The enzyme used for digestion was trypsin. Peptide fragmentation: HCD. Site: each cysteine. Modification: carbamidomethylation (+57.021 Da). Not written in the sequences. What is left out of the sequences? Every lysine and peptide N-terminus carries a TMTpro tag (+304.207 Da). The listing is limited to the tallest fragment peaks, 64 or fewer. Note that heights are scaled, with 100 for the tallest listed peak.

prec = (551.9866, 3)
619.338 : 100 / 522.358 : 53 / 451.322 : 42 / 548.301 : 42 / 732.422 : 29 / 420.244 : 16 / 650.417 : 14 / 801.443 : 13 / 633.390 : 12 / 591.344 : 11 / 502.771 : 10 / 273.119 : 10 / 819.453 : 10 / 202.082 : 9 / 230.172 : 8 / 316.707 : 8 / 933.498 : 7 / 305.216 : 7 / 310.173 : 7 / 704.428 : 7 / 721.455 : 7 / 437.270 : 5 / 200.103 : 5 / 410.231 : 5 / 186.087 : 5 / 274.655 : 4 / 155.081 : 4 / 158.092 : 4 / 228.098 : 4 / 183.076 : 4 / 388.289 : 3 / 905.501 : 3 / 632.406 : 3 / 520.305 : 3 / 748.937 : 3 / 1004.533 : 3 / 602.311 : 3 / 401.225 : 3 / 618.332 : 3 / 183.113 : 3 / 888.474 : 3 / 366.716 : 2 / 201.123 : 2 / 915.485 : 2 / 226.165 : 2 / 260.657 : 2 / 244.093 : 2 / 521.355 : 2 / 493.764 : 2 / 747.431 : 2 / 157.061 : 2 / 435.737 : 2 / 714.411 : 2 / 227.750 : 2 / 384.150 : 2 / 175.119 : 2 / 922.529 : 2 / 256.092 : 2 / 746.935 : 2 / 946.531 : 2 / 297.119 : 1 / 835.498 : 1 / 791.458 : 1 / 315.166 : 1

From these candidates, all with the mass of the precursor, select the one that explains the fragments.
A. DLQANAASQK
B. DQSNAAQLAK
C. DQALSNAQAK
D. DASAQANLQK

Answer: C

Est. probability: 0.99
Fragment assignments: {"158.092": "internal NA-28", "183.113": "internal LS-18", "186.087": "internal NA", "200.103": "internal QA", "201.123": "internal LS", "202.082": "internal SN", "226.165": "y1^2", "273.119": "internal SNA", "305.216": "whole tag", "315.166": "internal LSN", "420.244": "b1", "451.322": "y1", "520.305": "a2", "522.358": "y2", "548.301": "b2", "591.344": "a3", "602.311": "b3-17", "619.338": "b3", "632.406": "y3-18", "633.390": "y3-17", "650.417": "y3", "704.428": "y4-17", "714.411": "b4-18", "721.455": "y4", "732.422": "b4", "791.458": "a5", "801.443": "b5-18", "819.453": "b5", "835.498": "y5", "905.501": "y6-17", "915.485": "b6-18", "922.529": "y6", "933.498": "b6", "1004.533": "b7"}